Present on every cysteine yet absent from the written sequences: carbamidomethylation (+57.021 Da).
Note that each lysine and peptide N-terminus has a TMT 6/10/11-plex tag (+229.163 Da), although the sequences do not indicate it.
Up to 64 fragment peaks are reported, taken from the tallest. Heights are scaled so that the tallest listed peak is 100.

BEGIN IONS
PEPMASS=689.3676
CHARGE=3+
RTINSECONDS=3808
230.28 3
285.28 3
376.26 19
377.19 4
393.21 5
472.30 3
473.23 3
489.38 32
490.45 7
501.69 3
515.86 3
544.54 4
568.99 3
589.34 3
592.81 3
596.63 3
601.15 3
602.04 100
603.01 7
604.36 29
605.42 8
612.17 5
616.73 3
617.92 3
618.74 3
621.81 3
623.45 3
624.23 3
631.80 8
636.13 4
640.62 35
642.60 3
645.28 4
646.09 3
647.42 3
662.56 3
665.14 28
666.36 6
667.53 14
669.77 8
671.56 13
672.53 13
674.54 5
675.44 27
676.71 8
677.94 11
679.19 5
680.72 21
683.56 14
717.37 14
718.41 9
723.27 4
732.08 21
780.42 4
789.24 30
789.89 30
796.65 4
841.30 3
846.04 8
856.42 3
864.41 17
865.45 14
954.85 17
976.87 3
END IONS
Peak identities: y_1 = 376.26, y_1 13C = 377.19, b_5++ = 393.21, y_2 = 489.38, b_8++ = 515.86, b_10++ = 602.04, y_3 = 604.36, y_3 13C = 605.42, b_11++ = 675.44, precursor-H2O+++ = 683.56, y_4 = 717.37, y_4 13C = 718.41, b_12++ = 732.08, b_13++ = 789.24, b_14++ = 846.04, b_6 = 856.42, y_5 = 864.41
Match: RNS[-18.0106]SEASSGDFLDLK
Match confidence: about even
Alternatives: RNSS[-18.0106]EASSGDFLDLK (less likely); RNSSE[-18.0106]ASSGDFLDLK (less likely)
Measured neutral mass: 2065.081 Da

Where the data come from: Sample from Homo sapiens. The study examines how short (3 h) amino acid withdrawal remodels the phosphoproteome of cytosolic and nuclear fractions of HEK293T cells. Fractionated samples from fed and starved cells were combined by TMT labelling, enriched for phosphopeptides and split into high-pH fractions. Recorded for this sample: strain: HEK293T; material: cells; extract: phosphopeptide enrichment (Fe-NTA); fraction: 5. Proteins were digested with trypsin. Precursors were fragmented using CID; instrument: Orbitrap Fusion Lumos. MS2 resolution: low (0.5 m/z tolerance).